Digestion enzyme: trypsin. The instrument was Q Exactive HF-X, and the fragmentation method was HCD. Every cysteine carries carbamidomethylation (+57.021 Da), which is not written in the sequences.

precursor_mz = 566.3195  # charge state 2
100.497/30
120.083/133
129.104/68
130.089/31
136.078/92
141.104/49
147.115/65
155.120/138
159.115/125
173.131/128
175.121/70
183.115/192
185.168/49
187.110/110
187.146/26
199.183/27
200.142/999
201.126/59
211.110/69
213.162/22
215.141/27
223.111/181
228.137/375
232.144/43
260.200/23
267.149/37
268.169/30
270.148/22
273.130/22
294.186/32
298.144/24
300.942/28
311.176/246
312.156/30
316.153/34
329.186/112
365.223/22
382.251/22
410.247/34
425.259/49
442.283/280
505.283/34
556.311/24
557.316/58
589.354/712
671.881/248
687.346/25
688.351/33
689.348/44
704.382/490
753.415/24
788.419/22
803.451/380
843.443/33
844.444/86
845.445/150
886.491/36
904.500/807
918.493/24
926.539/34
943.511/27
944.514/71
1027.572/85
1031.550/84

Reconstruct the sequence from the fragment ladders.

The precursor m/z of 566.3195 at charge 2+ translates to a neutral mass of 1130.624 Da.

For the y series, read from the C-terminus and start from water plus a proton (19.018):
y1 175.121: +156.103 = R
y2 232.144: +57.023 = G
y4 442.283: +210.139 = tentatively L/I + P, order unknown
y5 589.354: +147.071 = F
y6 704.382: +115.028 = D
y7 803.451: +99.069 = V
y8 904.500: +101.049 = T
What is left from the last y ion to MH+: 227.13 = tentatively A + R, or L/I + N, or Q + V, order unknown

b series (read from the N-terminus; start 1.007, a proton):
b2 228.137: +227.130 = tentatively A + R, or L/I + N, or Q + V, order unknown
b3 329.186: +101.049 = T

These steps get as far as (227.130 Da)TVDF(210.139 Da)GR, leaving the gaps open.

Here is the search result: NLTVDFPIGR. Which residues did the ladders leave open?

227.130 Da is NL, whose residues add up to 227.127.
210.139 Da is PI, whose residues add up to 210.137.
Calculated mass 1130.608 Da; observed 1130.624 Da.

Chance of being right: 0.99
Explained peaks: 120.083 [F immonium], 173.131 [TV-CO internal], 175.121 [y1], 183.115 [TV-H2O internal], 187.146 [LT-CO internal], 200.142 [a2], 201.126 [TV internal], 211.110 [b2-NH3], 215.141 [LT internal], 228.137 [b2], 232.144 [y2], 268.169 [PIG internal], 298.144 [TVD-H2O internal], 311.176 [b3-H2O], 316.153 [TVD internal], 329.186 [b3], 410.247 [b4-H2O], 425.259 [y4-NH3], 442.283 [y4], 557.316 [p-H2O^2+], 589.354 [y5], 704.382 [y6], 803.451 [y7], 886.491 [y8-H2O], 904.500 [y8]